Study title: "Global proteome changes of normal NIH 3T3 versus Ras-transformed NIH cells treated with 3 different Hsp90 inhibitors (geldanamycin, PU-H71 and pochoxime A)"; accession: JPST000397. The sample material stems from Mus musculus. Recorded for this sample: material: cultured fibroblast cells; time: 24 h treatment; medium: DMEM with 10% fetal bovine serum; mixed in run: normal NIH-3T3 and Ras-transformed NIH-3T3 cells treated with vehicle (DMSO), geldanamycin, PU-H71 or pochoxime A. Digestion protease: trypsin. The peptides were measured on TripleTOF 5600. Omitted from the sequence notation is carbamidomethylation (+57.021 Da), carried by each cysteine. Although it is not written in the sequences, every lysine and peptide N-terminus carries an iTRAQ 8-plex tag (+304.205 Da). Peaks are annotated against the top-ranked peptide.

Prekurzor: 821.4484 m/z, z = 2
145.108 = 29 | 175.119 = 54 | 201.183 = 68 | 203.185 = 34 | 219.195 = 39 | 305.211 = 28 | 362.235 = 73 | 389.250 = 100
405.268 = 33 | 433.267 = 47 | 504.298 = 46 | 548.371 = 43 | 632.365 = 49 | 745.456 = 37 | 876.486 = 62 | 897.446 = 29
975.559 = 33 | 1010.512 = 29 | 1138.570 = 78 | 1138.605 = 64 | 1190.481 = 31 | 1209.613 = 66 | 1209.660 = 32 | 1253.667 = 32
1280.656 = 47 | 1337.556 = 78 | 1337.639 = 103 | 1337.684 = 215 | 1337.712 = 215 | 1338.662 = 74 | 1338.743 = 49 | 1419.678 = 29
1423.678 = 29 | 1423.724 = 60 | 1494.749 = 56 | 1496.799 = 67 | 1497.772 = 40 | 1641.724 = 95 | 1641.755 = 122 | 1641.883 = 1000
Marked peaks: {"175.12": "y1", "389.25": "y3", "897.45": "y7", "1209.61": "y11", "1280.66": "y12", "362.24": "b1", "433.27": "b2", "504.30": "b3", "632.37": "b5", "745.46": "b6", "876.49": "b7", "975.56": "b8", "1138.61": "b9", "1253.67": "b10", "405.27": "a2", "1641.88": "precursor", "305.21": "intact tag"}
First choice: GAAGALMVYDITR [0.99]
Modifications: only the fixed ones | Calculated mass: 1640.8863 Da | Precursor error: -2.5 ppm | Neutral mass: 1640.882 Da | Order not fixed by the main ion series: G4-A5, I11-T12